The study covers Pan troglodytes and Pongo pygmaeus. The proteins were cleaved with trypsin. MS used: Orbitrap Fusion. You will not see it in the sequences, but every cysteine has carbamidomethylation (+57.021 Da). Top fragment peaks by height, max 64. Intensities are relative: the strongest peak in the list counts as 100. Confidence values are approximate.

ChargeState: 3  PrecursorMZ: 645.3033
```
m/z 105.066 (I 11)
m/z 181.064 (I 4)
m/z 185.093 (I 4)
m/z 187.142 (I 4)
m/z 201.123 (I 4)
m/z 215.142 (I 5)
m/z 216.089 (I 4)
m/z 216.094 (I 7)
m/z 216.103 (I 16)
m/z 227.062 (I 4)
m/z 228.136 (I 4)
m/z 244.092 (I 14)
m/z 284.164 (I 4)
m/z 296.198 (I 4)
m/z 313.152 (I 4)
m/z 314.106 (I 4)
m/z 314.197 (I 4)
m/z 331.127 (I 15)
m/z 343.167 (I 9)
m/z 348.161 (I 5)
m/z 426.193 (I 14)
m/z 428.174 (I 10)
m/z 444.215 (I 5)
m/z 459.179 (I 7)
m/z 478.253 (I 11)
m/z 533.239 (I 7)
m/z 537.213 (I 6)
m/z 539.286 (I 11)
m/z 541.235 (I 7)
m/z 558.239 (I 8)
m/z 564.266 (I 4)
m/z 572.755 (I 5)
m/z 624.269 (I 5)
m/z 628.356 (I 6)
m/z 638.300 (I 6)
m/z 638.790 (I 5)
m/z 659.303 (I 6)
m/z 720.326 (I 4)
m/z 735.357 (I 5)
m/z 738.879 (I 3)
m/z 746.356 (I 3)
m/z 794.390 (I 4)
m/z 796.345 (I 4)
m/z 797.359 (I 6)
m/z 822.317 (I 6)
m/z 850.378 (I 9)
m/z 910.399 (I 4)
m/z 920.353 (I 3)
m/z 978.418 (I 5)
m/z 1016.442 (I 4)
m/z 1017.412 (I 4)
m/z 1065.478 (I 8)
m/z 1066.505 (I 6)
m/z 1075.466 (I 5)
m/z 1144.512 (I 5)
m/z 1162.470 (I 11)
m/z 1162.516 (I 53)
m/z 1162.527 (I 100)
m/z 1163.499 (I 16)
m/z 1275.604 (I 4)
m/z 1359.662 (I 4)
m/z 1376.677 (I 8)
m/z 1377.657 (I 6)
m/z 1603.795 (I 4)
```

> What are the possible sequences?
SQDQVTIPSQDQEHGHK
Assignment confidence: near certain
Alternatives: none

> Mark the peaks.
185.093 PS internal
201.123 VT internal
216.094 b2
228.136 QV internal
244.092 QD internal
313.152 PSQ internal
331.127 b3
459.179 b4
478.253 y4
533.239 y9++
541.235 b5-NH3
572.755 y10-H2O++
638.300 y11++
659.303 b6
735.357 y6
797.359 b14++
850.378 y7
1065.478 y9
1066.505 b10-H2O
1144.512 y10-H2O
1162.527 y10
1275.604 y11
1376.677 y12
1603.795 y14